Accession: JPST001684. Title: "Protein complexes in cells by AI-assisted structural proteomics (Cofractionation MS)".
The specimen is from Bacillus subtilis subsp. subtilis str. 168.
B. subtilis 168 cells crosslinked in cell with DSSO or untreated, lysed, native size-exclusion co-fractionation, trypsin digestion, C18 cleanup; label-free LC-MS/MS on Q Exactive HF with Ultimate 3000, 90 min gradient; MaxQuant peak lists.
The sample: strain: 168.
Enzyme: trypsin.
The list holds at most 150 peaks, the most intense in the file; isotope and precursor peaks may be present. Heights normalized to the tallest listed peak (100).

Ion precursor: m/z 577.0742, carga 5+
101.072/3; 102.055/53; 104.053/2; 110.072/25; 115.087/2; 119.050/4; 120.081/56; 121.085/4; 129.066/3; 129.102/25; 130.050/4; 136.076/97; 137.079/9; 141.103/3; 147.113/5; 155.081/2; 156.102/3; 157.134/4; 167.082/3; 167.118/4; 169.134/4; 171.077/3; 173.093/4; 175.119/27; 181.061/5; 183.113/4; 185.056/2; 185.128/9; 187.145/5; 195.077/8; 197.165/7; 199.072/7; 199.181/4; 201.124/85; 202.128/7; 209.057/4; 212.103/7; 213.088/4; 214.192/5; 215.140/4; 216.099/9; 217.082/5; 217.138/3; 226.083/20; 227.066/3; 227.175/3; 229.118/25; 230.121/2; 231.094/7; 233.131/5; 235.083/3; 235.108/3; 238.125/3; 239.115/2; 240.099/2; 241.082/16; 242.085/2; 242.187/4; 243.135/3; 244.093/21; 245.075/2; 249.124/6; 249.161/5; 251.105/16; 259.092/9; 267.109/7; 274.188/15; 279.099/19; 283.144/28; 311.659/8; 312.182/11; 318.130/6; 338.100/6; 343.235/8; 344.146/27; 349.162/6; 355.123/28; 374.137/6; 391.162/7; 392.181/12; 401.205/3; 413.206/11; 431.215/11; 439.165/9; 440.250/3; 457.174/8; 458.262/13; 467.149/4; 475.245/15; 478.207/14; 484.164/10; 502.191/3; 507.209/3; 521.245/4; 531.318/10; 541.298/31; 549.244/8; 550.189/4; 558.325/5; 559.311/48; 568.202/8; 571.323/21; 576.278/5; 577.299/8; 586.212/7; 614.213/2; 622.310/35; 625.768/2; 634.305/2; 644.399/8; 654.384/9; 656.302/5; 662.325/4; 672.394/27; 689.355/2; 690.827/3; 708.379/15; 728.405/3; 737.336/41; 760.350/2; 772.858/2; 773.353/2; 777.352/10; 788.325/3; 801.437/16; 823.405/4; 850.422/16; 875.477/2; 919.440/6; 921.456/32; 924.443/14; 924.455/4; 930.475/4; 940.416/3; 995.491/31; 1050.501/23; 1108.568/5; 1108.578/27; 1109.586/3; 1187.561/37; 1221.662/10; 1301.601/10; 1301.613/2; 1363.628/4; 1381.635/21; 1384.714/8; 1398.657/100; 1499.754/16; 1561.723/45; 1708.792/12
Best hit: KITDTIEENEFYPNHEAIDFYHR, 99%
Mods: none | Chemical formula: C130H185N33O42 | Error: -0.3 ppm | Share of listed intensity explained: 66% | Bonds covered: 20 of 22 | From protein: Aryl-phospho-beta-D-glucosidase BglA (bglA, P42973) | Residues: 46-68 | Protein's organism: Bacillus subtilis | Observed mass: 2880.335 Da | Residues the ladder does not order: K1-I2, N9-E10
Labelled peaks: 102.055 [immonium E], 110.072 [immonium H], 120.081 [immonium F], 121.085 [immonium F isotope], 136.076 [immonium Y], 137.079 [immonium Y isotope], 157.134 [internal-AI-CO], 175.119 [y1], 185.128 [internal-AI], 187.145 [internal-IT-CO], 199.072 [internal-TD-H2O], 201.124 [internal-ID-CO], 202.128 [internal-ID-CO isotope], 212.103 [internal-PN], 214.192 [a2], 215.140 [internal-IT], 216.099 [internal-EN-CO], 217.082 [internal-TD], 226.083 [internal-EN-H2O], 229.118 [internal-ID], 230.121 [internal-ID isotope], 238.125 [y3++], 239.115 [internal-HE-CO], 241.082 [internal-EE-H2O], 242.085 [internal-EE-H2O isotope], 242.187 [b2], 243.135 [internal-IE], 244.093 [internal-EN], 259.092 [internal-EE], 267.109 [internal-HE], 311.659 [y4++], 312.182 [y2], 318.130 [internal-TDT], 343.235 [b3], 349.162 [internal-PNH], 391.162 [internal-NEF], 431.215 [internal-ITDT], 440.250 [b4-H2O], 458.262 [b4], 475.245 [y3], 478.207 [internal-PNHE], 521.245 [y12+++], 531.318 [a5], 541.298 [b5-H2O], 549.244 [internal-PNHEA], 559.311 [b5], 622.310 [y4], 644.399 [a6], 654.384 [b6-H2O], 662.325 [internal-PNHEAI], 672.394 [b6], 690.827 [y11-H2O++], 737.336 [y5], 772.858 [y12-NH3++], 801.437 [b7], 850.422 [y6], 921.456 [y7], 930.475 [b8], 1050.501 [y8], 1187.561 [y9], 1301.601 [y10], 1381.635 [y11-NH3], 1398.657 [y11], 1561.723 [y12], 1708.792 [y13]